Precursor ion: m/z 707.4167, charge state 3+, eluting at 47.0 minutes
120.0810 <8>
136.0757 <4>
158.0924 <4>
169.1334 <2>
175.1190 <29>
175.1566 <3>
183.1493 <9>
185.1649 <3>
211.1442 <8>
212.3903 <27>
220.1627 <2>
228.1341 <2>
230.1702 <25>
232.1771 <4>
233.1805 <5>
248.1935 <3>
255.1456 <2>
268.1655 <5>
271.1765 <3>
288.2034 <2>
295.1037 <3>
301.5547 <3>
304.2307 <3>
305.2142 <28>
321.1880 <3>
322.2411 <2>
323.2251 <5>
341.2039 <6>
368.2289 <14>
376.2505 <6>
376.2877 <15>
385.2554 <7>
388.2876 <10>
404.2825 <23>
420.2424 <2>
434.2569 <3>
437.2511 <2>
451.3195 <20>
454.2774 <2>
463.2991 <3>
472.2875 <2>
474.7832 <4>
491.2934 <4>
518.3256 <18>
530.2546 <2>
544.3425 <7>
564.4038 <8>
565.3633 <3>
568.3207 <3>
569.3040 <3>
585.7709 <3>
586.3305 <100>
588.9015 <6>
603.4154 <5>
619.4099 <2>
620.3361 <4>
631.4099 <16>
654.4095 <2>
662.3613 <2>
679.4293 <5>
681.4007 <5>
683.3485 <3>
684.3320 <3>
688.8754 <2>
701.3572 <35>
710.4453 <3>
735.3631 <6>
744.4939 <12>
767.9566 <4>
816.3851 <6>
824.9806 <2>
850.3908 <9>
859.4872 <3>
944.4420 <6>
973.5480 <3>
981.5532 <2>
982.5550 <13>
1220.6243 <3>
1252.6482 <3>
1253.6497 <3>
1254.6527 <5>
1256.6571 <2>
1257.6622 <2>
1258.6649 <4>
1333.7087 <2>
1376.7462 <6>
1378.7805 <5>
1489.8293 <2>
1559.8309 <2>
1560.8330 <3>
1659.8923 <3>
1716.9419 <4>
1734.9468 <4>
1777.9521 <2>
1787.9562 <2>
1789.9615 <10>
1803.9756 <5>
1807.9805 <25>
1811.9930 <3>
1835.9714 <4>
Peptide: [TMTpro]-VNLIK[TMTpro]QDDGGSPIR (high, 99%)
Share of listed intensity explained: 53%
Backbone bonds with an ion: 12 of 13
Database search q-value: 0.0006
Source protein: Neural cell adhesion molecule 1 (Ncam1, P13596)
Organism: Rattus norvegicus
Stretches of unproven order: none
Peak identities: 158.0924 (y1-NH3); 175.1190 (y1); 183.1493 (internal PI-CO); 211.1442 (internal PI); 228.1341 (y4-NH3++); 271.1765 (y2-NH3); 288.2034 (y2); 305.2142 (intact tag); 368.2289 (y3-NH3); 376.2877 (a1); 385.2554 (y3); 404.2825 (b1); 454.2774 (y4-H2O); 472.2875 (y4); 518.3256 (b2); 568.3207 (y6-H2O); 569.3040 (y6-NH3); 586.3305 (y6); 588.9015 (b5++); 603.4154 (a3); 631.4099 (b3); 683.3485 (y7-H2O); 684.3320 (y7-NH3); 688.8754 (y10++); 701.3572 (y7); 710.4453 (b7++); 744.4939 (b4); 767.9566 (b8++); 816.3851 (y8); 824.9806 (b10++); 859.4872 (b11-H2O++); 944.4420 (y9); 1376.7462 (y10); 1489.8293 (y11); 1716.9419 (y13)

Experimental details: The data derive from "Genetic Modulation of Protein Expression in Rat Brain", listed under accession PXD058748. In terms of species, the sample is from Rattus norvegicus. Sample details: material: whole brain. Proteolysis was carried out with trypsin. Instrument: Orbitrap Fusion; fragmentation: HCD.